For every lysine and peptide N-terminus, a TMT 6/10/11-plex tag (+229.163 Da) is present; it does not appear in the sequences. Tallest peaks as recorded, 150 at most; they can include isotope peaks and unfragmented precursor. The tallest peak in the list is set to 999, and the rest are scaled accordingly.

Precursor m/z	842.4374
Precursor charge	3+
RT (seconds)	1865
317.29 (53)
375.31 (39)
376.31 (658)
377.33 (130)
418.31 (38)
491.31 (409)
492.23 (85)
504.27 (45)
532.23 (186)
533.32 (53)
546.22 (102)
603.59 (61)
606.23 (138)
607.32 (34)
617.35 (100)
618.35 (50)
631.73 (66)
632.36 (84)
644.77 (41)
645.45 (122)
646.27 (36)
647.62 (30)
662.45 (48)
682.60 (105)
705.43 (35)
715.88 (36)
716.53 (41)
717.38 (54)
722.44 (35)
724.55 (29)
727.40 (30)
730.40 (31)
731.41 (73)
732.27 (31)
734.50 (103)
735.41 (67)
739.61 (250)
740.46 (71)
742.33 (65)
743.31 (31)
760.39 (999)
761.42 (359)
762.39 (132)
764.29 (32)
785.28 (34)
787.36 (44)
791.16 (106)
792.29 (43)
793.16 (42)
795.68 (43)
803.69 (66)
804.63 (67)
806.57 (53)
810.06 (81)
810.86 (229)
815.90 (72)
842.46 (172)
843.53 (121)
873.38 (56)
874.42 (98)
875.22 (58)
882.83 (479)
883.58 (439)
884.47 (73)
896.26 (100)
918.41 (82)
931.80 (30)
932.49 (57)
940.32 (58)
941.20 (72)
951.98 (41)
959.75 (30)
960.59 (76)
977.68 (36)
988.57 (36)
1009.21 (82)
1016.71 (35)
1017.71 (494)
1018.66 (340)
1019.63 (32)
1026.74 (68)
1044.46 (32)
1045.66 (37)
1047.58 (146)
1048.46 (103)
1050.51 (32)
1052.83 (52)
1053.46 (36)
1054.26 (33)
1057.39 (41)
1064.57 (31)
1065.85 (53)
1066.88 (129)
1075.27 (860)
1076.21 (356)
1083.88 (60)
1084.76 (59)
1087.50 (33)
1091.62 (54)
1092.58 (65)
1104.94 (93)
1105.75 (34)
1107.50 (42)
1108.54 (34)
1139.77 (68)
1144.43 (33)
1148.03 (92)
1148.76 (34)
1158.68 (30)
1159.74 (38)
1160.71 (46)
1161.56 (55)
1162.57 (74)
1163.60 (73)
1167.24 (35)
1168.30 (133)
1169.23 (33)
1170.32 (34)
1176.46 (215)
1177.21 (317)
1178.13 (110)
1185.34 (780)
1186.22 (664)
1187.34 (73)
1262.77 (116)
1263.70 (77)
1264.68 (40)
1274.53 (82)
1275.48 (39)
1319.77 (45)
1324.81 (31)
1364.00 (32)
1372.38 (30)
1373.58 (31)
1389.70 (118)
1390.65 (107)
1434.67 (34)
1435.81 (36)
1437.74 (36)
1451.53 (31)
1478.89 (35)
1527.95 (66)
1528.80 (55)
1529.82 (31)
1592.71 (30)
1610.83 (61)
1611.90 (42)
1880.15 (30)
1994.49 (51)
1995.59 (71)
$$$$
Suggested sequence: STNLDASENTGN[Deamidated]KQDDK
Match confidence: possible, 60%
Also possible: STNLDASEN[Deamidated]TGNKQDDK - unlikely, 30%
Same sequence; the site is what is uncertain.
Taxon: Homo sapiens
Neutral mass: 2524.290 Da
Peak labels under the best match:
y1	376.31
y2	491.31
y3	606.23
y4	734.50
y5	1091.62
y5 2+	546.22
y9	1478.89
y10 2+	804.63
y13 2+	941.20
y16 2+	1104.94
b1	317.29
b2	418.31
b3	532.23
b4	645.45
b5	760.39
b7	918.41
b8	1047.58
b9	1161.56
b10	1262.77
b11	1319.77
b12	1434.67
b13 2+	896.26
b14 2+	960.59
b15 2+	1017.71
b16 2+	1075.27
y12-H2O 2+	874.42
b15-H2O 2+	1009.21
a3	504.27
a4	617.35
b16-H2O 2+ or b16-NH3 2+	1066.88
y1 isotope	377.33
y2 isotope	492.23
b3 isotope	533.32
y3 isotope	607.32
b4 isotope	646.27
b5 isotope	761.42
b8 isotope	1048.46
b12 isotope	1435.81

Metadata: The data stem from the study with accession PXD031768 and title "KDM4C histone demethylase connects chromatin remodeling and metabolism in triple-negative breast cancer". This one is from Homo sapiens. Sample conditions: extract: KDM4C chromatin immunoprecipitation (RIME). Protease: trypsin. The instrument in this experiment was LTQ Orbitrap Velos; ions were fragmented by CID. Fragment masses are of low resolution, good to about 0.5 m/z.